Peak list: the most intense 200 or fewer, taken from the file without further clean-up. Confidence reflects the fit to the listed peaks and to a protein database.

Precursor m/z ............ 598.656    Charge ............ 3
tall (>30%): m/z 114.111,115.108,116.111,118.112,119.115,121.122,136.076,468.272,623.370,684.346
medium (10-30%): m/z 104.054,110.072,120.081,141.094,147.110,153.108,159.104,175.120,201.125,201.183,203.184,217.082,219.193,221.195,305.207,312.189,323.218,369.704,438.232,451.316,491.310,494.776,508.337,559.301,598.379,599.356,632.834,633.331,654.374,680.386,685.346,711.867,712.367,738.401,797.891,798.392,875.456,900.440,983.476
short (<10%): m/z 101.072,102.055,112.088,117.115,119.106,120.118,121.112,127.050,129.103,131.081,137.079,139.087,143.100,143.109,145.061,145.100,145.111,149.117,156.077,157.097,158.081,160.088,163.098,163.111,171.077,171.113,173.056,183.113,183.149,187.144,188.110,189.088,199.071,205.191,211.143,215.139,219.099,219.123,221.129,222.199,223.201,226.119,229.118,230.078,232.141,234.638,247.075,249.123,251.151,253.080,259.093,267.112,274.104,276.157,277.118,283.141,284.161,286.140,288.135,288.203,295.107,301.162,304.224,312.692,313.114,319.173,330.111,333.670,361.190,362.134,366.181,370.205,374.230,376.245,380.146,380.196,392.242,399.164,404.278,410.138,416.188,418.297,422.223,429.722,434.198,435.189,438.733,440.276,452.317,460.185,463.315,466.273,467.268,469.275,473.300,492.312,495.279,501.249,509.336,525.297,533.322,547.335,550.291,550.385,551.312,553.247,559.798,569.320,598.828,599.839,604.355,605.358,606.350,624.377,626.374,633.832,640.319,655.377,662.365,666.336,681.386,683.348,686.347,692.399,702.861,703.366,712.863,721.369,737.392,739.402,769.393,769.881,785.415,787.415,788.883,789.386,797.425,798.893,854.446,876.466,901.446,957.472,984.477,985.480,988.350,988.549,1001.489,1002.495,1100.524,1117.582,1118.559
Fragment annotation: 104.054 imm(M) | 114.111 reporter ion | 115.108 reporter ion | 116.111 reporter ion | 117.115 reporter ion | 118.112 reporter ion | 119.106 reporter ion | 119.115 reporter ion | 120.118 reporter ion | 121.112 reporter ion | 121.122 reporter ion | 136.076 imm(Y) | 137.079 imm(Y) isotope | 230.078 internal GDG | 286.140 internal LGD | 312.189 y3^2+ | 312.692 y3^2+ isotope | 392.242 b1 | 410.138 internal YMD | 451.316 y1 | 452.317 y1 isotope | 463.315 a2 | 473.300 b2-H2O | 491.310 b2 | 492.312 b2 isotope | 508.337 y2 | 509.336 y2 isotope | 605.358 y3-H2O | 623.370 y3 | 624.377 y3 isotope | 626.374 a3 | 654.374 b3 | 655.377 b3 isotope | 680.386 y4 | 681.386 y4 isotope | 785.415 b4 | 900.440 b5 | 901.446 b5 isotope | 983.476 b6-H2O | 984.477 b6-H2O isotope | 985.480 b6-H2O 2nd isotope | 1001.489 b6 | 1002.495 b6 isotope
Likeliest peptide: [iTRAQ8plex]-SVYMDTLGDGK[iTRAQ8plex], secure
PTMs: an iTRAQ 8-plex tag on the N-terminus and an iTRAQ 8-plex tag on K11 | Formula: C64[13C]14H128N18[15N]2O25S | Bonds covered: 10 of 10 | Termini: one end was not made by the enzyme | Stretches of unproven order: none

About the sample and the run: The sample was prepared from Penaeus vannamei. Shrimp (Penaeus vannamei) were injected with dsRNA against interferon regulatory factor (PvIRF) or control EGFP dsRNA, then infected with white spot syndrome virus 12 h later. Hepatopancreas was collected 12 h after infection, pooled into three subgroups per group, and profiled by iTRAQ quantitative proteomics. Experimental condition: material: hepatopancreas; treatment: white spot syndrome virus infection; time: 12 h post infection. The sample was digested using trypsin. Acquisition was done on Q Exactive HF.